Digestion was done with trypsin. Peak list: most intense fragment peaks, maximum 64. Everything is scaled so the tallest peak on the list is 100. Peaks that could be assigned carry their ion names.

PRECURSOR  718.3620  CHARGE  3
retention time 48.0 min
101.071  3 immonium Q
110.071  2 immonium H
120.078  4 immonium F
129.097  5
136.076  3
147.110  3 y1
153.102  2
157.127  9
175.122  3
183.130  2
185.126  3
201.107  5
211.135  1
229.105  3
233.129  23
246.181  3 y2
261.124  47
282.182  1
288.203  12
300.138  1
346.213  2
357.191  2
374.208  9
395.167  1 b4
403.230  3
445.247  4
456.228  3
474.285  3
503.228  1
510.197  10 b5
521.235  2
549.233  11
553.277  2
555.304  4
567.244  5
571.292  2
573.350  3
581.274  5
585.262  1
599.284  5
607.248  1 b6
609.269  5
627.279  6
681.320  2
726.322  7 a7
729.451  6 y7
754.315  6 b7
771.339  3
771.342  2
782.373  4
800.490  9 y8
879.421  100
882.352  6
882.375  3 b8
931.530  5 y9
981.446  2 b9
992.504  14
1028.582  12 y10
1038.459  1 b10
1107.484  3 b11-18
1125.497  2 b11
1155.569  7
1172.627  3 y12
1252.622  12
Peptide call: ADAHDPFQVGSPMAGVVVEVK 0.99
Mods: none
Formula: C95H149N25O30S
Theoretical neutral mass: 2152.0623 Da
Share of listed intensity explained: 20%
Backbone bonds with an ion: 13 of 20
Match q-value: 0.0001
Order not shown by the fragments: A1-H4, G15-E19